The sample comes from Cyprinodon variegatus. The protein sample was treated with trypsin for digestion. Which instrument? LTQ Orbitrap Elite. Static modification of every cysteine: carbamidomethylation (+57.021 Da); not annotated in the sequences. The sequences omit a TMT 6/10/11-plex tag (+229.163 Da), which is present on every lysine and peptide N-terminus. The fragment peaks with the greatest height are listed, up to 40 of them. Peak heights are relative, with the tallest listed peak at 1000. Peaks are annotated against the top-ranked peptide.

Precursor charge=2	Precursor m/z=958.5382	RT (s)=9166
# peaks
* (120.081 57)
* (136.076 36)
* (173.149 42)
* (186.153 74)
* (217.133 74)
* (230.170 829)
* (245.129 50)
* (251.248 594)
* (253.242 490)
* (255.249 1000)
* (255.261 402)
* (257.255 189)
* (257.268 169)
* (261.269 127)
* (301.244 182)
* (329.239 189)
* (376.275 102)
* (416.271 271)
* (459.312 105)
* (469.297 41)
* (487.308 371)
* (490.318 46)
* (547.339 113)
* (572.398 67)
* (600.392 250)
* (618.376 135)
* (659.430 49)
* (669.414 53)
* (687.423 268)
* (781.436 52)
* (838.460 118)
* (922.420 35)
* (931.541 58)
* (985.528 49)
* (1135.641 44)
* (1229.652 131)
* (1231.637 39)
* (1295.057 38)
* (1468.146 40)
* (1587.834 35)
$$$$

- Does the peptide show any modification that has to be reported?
  No, there is none to report.

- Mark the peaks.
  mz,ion
376.28,y1 +K
490.32,y2 +N
547.34,y3 +G
618.38,y4 +A
781.44,y5 +Y
838.46,y6 +G
985.53,y7 +F
1229.65,y9 +PF
1587.83,y13
329.24,b1 +V
416.27,b2 +S
487.31,b3 +A
600.39,b4 +L
687.42,b5 +S
931.54,b7 +PF
1135.64,b9 +FG
469.30,b3-H2O
669.41,b5-H2O
301.24,a1
459.31,a3
572.40,a4
659.43,a5
120.08,imm(F)
136.08,imm(Y)
230.17,whole tag

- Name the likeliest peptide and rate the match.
  VSALSPFFGYAGNK [0.99]